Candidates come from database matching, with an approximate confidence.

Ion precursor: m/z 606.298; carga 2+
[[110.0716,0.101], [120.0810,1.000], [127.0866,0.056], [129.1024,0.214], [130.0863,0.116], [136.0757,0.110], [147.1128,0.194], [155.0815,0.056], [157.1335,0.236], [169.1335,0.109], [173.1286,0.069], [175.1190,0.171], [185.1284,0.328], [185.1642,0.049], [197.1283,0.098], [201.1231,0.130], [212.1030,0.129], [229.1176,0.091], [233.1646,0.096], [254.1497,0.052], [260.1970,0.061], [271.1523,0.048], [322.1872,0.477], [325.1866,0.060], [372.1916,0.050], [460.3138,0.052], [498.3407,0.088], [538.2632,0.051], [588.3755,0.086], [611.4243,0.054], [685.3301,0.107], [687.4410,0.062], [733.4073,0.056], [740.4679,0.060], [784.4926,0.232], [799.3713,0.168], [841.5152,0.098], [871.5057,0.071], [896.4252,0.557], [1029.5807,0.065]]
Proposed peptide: LAMPNFTDFR
Confidence: 99%
Molecular formula: C55H82N14O15S; Explained intensity: 55%; Bond coverage: 7 of 9; From protein: SFRICE_007334 (SFRICE_007334, A0A2H1VE41); Protein positions: 428-437; Taxon: Spodoptera frugiperda; Order taken from the database: L1-A2, T7-D8
Matched peaks:
175.1190	y1
322.1872	y2
538.2632	y4
685.3301	y5
799.3713	y6
896.4252	y7
185.1284	b2
157.1335	a2
212.1030	int. PN
120.0810	imm(F)

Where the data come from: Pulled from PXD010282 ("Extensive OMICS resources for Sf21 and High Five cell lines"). The study's record names Spodoptera frugiperda and Trichoplusia ni. Sample details: strain: Sf21; material: cells; extract: tryptic peptides, high pH reversed-phase prefractionated; method: MaxQuant Andromeda peak list, HCD FTMS. Enzymatic digestion was performed using trypsin. Peaks come from MaxQuant's processed lists, in which most multiply charged fragments are given as 1+.